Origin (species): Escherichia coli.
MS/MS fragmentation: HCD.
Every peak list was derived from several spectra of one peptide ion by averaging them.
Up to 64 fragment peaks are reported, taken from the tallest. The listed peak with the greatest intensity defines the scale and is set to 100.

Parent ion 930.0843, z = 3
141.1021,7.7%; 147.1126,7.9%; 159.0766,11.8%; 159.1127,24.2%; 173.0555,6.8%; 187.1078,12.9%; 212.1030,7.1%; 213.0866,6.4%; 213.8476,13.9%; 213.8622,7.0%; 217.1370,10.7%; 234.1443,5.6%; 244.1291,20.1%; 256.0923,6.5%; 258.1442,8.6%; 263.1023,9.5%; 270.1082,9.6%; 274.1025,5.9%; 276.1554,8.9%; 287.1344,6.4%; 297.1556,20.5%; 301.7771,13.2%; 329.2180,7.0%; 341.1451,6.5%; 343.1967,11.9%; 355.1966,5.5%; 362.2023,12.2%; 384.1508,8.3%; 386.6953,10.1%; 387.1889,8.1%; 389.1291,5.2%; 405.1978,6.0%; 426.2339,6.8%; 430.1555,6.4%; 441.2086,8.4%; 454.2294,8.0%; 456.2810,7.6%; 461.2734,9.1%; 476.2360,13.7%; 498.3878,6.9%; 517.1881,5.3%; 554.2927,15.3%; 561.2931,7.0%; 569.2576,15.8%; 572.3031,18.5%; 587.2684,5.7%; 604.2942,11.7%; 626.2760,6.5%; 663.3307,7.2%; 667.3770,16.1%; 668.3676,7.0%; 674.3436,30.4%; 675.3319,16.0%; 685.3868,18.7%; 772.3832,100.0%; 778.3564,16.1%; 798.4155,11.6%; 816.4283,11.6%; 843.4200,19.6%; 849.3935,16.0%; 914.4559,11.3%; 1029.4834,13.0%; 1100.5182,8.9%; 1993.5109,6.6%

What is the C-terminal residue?
It is lysine (K).

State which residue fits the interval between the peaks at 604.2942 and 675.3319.
The match is alanine (A): gap 71.0377, residue mass 71.0371.

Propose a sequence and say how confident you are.
TQTGALIM[Oxidation]IFDS[Phospho]ADGAADAAPAQAEEK
Match probability: 98%

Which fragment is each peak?
772.3832 = y7+ | 297.1556 = internal PAQ | 843.4200 = y8+ | 685.3868 = b7+ | 572.3031 = b6+ | 667.3770 = b7-H2O+ | 675.3319 = y6+ | 554.2927 = b6-H2O+ | 476.2360 = y4+ | 1029.4834 = y10+ | 343.1967 = internal TGAL | 159.0766 = internal TG | 604.2942 = y5+ | 914.4559 = y9+ | 386.6953 = y7++ | 263.1023 = internal FD | 1100.5182 = y11+ | 276.1554 = y2+ | 258.1442 = y2-H2O+ | 441.2086 = b5-H2O+ | 387.1889 = y3-H2O+ | 147.1126 = y1+ | 212.1030 = b2-H2O+ | 668.3676 = b7-NH3+ | 173.0555 = internal DG | 626.2760 = internal PAQAEE | 213.0866 = b2-NH3+ | 287.1344 = internal QTG | 405.1978 = y3+ | 587.2684 = y5-NH3+

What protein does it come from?
Dihydrolipoyllysine-residue acetyltransferase component of pyruvate dehydrogenase complex (aceF, P06959), residues 65 to 91.